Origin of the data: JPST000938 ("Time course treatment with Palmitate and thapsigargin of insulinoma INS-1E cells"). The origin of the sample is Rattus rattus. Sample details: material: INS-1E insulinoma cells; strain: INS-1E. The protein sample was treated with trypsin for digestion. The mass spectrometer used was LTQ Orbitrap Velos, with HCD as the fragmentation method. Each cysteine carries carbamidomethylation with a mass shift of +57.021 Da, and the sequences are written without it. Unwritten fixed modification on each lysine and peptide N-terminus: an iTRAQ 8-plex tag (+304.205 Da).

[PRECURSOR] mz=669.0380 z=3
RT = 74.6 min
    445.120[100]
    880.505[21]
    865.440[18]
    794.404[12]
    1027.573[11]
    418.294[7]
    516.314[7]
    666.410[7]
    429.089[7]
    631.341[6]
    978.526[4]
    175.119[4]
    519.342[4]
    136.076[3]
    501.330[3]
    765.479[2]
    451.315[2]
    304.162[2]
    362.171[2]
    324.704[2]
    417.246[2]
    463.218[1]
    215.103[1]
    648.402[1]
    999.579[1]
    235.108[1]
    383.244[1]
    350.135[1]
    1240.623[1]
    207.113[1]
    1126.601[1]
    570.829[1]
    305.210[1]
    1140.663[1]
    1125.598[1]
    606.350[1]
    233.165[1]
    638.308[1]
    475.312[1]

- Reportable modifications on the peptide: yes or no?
  No modifications to list.

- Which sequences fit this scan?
  1. ITFVDFIAYDVLER | very strong

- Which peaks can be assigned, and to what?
  175.12  y1
304.16  y2
417.25  y3
516.31  y4
631.34  y5
794.40  y6
865.44  y7
978.53  y8
1125.60  y9
1240.62  y10
418.29  b1
519.34  b2
666.41  b3
765.48  b4
880.51  b5
1027.57  b6
1140.66  b7
501.33  b2-18
648.40  b3-18
999.58  a6
207.11  int. AY-28
215.10  int. VD
235.11  int. AY
350.14  int. AYD
362.17  int. FVD
463.22  int. TFVD
136.08  imm(Y)
305.21  cleaved tag
1126.60  y9 13C

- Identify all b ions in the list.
  b1, b2, b3, b4, b5, b6 and b7.

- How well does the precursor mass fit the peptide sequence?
  Error in ppm: +2.3 (calculated m/z 669.0364).

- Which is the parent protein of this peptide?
  Glutathione S-transferase Mu 7 (Gstm7, P08009, Rattus norvegicus), residues 153 to 166; number of other genes with the same peptide: 1.

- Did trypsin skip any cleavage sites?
  None present.